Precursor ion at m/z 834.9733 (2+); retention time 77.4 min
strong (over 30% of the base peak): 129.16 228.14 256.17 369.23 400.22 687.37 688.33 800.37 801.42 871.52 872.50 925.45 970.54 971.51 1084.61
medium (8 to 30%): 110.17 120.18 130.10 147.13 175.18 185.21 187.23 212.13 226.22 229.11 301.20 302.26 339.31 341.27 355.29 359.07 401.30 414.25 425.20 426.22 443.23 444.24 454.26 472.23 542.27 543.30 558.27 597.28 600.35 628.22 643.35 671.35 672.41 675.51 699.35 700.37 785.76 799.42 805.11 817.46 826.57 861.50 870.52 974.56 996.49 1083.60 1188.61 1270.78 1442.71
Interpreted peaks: 175.18 y1 +R, 687.37 y7, 800.37 y8 +L, 871.52 y9 +A, 970.54 y10 +V, 1083.60 y11 +L, 542.27 y11(2+), 228.14 b2 +VK, 400.22 b4 +GD, 699.35 b6 +WL, 558.27 a5, 671.35 a6
Ranking:
- VKGDWLVALPAGLSSR | 0.99
PTMs: none | Precursor mass error: -2.3 ppm | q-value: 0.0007 | Observed mass: 1667.932 Da | Residues the ladder does not order: V1-K2, G3-D4, P10-S15

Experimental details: The sample was taken from Salmonella phage SPN3US. Experimental condition: material: cells; medium: M9CA medium with glucose. The proteins underwent trypsin digestion. Recorded on Orbitrap Fusion Lumos. Fragment tolerance: 0.5 m/z.